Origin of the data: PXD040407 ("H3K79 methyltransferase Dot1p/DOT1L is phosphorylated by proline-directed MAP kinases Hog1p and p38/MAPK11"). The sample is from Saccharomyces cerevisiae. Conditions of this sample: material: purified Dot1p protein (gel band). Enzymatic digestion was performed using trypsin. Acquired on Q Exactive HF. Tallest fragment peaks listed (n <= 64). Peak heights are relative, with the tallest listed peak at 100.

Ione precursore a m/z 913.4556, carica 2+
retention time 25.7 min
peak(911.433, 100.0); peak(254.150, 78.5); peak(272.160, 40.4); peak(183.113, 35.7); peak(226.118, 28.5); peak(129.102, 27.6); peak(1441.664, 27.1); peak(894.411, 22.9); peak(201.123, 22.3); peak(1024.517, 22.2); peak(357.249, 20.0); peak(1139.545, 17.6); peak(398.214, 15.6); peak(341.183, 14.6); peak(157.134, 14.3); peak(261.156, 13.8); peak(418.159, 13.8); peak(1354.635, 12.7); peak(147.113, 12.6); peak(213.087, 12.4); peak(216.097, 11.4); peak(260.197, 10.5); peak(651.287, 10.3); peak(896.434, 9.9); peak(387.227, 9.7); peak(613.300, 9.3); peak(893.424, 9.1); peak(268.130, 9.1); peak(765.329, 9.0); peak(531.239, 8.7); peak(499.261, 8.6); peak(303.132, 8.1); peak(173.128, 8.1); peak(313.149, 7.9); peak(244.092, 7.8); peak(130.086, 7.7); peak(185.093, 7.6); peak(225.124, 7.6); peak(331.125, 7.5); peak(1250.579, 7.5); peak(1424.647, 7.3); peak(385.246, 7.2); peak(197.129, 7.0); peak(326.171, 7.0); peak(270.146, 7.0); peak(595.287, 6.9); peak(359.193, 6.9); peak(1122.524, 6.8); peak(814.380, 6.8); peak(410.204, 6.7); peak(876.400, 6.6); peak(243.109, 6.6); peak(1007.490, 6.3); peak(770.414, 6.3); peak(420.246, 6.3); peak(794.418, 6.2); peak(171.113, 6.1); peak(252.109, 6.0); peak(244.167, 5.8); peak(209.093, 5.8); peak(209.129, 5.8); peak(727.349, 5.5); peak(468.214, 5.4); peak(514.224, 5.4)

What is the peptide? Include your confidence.
LSAISSQDLPSNNTHNK [very high]

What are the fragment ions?
| m/z | ion |
|---|---|
| 129.102 | y1-18 |
| 130.086 | y1-17 |
| 147.113 | y1 |
| 173.128 | a2 |
| 183.113 | b2-18 |
| 185.093 | internal PS |
| 201.123 | b2 |
| 216.097 | internal SQ |
| 244.092 | internal QD |
| 244.167 | a3 |
| 252.109 | internal HN |
| 254.150 | b3-18 |
| 261.156 | y2 |
| 272.160 | b3 |
| 303.132 | internal SSQ |
| 326.171 | internal DLP |
| 331.125 | internal SQD |
| 357.249 | a4 |
| 359.193 | internal SAIS |
| 385.246 | b4 |
| 398.214 | y3 |
| 418.159 | internal SSQD |
| 499.261 | y4 |
| 514.224 | internal PSNNT |
| 613.300 | y5 |
| 651.287 | internal PSNNTH |
| 727.349 | y6 |
| 814.380 | y7 |
| 893.424 | y8-18 |
| 894.411 | y8-17 |
| 911.433 | y8 |
| 1007.490 | y9-17 |
| 1024.517 | y9 |
| 1122.524 | y10-17 |
| 1139.545 | y10 |
| 1250.579 | y11-17 |
| 1354.635 | y12 |
| 1424.647 | y13-17 |
| 1441.664 | y13 |

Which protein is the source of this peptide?
DUB-associated factor 1 (DUF1, Q99247), residues 744 to 760.

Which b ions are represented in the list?
b2, b3 and b4.

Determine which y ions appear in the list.
y1, y2, y3, y4, y5, y6, y7, y8, y9, y10, y12 and y13.

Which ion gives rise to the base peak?
The peak at m/z 911.433 is the ion y8, which here means the last 8 residues (PSNNTHNK), charge 1+.